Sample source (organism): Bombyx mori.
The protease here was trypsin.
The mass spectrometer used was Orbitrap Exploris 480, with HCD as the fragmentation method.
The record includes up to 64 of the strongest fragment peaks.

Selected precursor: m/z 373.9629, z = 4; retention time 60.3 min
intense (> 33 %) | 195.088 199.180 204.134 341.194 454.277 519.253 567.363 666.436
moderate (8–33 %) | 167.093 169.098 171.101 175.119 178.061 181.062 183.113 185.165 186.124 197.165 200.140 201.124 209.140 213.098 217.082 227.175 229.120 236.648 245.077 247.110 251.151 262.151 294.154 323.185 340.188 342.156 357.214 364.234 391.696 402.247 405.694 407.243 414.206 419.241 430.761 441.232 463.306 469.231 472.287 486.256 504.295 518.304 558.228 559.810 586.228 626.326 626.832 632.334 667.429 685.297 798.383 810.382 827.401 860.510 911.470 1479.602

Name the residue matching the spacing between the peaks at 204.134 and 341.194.
The step is 137.060; histidine (H) has residue mass 137.059 and matches it.

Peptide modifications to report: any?
The answer is no.

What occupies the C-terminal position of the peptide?
K, that is, lysine.

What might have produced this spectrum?
* KLDEFGHVLLHGK (prob. 99%)

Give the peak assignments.
y2 +GK 204.134 | y3 +H 341.194 | y3^2 171.101 | y4 +L 454.277 | y5 +L 567.363 | y6 +V 666.436 | y7^2 +H 402.247 | y8 +G 860.510 | y8^2 430.761 | y9^2 +F 504.295 | y11^2 +DE 626.326 | b3 +KLD 357.214 | b4 +E 486.256 | b7 +FGH 827.401 | b7^2 414.206 | y2-H2O 186.124 | y3-H2O 323.185 | y10-H2O^2 559.810 | b3-NH3 340.188 | b4-NH3 469.231 | b7-NH3 810.382 | b7-NH3^2 405.694 | int. GH-CO 167.093 | int. GH 195.088 | int. LL-CO 199.180 | int. LD-CO 201.124 | int. DE-CO 217.082 | int. LL 227.175 | int. LD 229.120 | int. DE 245.077 | int. LH 251.151 | int. GHV 294.154 | int. FGH 342.156 | int. LLH 364.234 | int. GHVL 407.243 | int. HVLL 463.306 | y11^2 M+1 626.832

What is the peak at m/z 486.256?
The peak at m/z 486.256 is b4: the first 4 residues (KLDE), charge 1+.

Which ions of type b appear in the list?
b3, b4 and b7.